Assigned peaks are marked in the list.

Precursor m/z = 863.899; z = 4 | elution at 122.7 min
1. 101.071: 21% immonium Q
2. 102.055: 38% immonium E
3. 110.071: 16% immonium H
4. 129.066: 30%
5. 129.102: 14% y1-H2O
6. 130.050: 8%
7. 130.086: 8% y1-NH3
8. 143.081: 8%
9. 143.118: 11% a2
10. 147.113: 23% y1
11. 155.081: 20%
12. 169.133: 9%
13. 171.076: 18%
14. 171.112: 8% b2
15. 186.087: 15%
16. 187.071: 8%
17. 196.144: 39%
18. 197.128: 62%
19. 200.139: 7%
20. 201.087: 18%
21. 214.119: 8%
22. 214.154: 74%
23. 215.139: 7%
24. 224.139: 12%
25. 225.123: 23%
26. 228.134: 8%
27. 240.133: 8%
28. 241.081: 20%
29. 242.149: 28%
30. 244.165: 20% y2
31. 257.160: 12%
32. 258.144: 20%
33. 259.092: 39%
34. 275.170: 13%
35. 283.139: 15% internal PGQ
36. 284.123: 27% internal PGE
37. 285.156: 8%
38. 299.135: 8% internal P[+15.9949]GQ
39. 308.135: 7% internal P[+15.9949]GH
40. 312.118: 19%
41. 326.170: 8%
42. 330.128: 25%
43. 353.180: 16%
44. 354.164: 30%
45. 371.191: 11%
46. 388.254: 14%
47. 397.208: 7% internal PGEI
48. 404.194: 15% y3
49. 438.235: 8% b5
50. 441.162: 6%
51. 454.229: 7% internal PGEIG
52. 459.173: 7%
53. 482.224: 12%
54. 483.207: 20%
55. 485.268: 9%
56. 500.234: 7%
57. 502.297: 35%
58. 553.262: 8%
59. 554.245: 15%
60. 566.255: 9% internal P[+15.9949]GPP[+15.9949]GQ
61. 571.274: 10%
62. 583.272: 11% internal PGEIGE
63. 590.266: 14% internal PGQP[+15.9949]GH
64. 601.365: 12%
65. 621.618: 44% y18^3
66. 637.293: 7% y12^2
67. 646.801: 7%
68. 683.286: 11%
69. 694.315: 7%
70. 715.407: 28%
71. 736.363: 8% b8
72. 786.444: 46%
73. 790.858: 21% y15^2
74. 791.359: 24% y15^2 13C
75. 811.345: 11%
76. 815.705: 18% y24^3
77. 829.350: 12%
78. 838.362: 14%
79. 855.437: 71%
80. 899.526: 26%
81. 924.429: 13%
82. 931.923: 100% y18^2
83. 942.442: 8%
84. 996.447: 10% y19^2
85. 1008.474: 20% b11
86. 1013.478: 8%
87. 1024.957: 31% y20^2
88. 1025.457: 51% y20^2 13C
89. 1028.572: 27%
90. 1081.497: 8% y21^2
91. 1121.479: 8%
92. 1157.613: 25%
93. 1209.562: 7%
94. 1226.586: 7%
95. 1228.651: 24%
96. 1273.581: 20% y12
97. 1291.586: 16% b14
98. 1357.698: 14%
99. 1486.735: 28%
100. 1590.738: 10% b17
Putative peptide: GLP[+15.9949]GPP[+15.9949]GQQGSPGEIGEPGQP[+15.9949]GHP[+15.9949]GQSGEQGIC[+57.0215]PK
How sure: 0.30
Other contenders: other (0.70)
Neutral mass: 3451.567 Da

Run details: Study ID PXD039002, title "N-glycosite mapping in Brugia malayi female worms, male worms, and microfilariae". Sample organism: Brugia malayi. Cleaved with trypsin. Instrument of acquisition: Q Exactive.